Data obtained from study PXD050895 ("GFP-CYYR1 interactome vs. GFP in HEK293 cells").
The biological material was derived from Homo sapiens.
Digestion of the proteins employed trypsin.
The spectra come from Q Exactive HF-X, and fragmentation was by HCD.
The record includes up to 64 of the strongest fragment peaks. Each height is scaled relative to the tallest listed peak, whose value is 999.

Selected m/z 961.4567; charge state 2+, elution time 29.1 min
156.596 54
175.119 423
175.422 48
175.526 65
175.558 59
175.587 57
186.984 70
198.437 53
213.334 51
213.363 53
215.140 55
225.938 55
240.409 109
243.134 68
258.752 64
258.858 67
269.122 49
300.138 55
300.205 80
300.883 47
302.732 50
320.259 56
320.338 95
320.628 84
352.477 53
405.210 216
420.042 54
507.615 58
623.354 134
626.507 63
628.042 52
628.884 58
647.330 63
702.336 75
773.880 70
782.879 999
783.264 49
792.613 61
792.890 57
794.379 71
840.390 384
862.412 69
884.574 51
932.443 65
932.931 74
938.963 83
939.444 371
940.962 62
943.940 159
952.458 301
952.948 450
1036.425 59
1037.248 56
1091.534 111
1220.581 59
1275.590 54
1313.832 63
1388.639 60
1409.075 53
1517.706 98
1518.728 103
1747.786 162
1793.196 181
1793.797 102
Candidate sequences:
- LEDSTRETQSQLETER (prob. 0.99)
Mods: none
Molecular formula: C76H128N24O34
Calculated mass: 1920.9025 Da
Bond coverage: 10 of 15
Source protein: Desmoplakin (DSP, P15924)
Species: Homo sapiens
Assigned peaks: y1 (175.119) | a2 (215.140) | b2 (243.134) | y3 (405.210) | y5 (647.330) | b6 (702.336) | y13-H2O(2+) (773.880) | y13(2+) (782.879) | y14(2+) (840.390) | y7 (862.412) | b8 (932.443) | precursor-H2O(2+) (952.458) | precursor-NH3(2+) (952.948) | y9 (1091.534) | y10 (1220.581) | b11 (1275.590) | b12 (1388.639) | b13 (1517.706) | b15 (1747.786)